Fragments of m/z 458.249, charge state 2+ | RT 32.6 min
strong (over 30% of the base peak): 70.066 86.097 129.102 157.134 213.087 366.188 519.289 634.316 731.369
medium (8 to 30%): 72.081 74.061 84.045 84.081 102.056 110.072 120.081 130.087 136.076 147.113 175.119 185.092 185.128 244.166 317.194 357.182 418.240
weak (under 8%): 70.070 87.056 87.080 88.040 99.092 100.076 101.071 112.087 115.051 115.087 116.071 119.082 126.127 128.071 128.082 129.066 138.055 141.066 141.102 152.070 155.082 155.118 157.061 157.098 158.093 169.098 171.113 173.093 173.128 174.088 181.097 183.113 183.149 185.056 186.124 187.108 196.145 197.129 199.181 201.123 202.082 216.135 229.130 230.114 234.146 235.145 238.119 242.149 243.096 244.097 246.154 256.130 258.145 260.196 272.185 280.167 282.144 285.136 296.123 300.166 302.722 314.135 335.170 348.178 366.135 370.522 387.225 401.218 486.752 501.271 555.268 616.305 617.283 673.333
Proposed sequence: AIPDTTAAR
ID confidence: confident
PTMs: none
Intensity explained: 64%
Cleavages seen: 7 of 8
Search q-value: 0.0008
Source protein: Importin N-terminal domain-containing protein (imb-1, Q9BIB8)
Location: 790-798
Protein's organism: Caenorhabditis elegans
Measured neutral mass: 914.483 Da
Order not fixed by the main ion series: A1-I2
Fragment ions: y1 +R at 175.119, y2 +A at 246.154, y3 +A at 317.194, y4 +T at 418.240, y5 +T at 519.289, y6 +D at 634.316, y7 +P at 731.369, y7 2+ at 366.188, b2 +AI at 185.128, y1-NH3 at 158.093, y2-NH3 at 229.130, y3-NH3 at 300.166, y4-NH3 at 401.218, y6-H2O at 616.305, y7-H2O 2+ at 357.182, a2 at 157.134, internal TA-H2O at 155.082, internal TA at 173.093, internal PD-CO at 185.092, internal PD at 213.087, internal PDT-H2O at 296.123, internal PDT at 314.135, imm P at 70.066, imm T at 74.061, imm L/I at 86.097, imm D at 88.040, imm R-NH3 at 112.087

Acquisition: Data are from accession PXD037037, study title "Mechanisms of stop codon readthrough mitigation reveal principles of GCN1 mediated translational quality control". Species in the dataset: Caenorhabditis elegans and Homo sapiens. The protease used was trypsin. For these measurements the instrument was Q Exactive HF and fragmentation was done by HCD.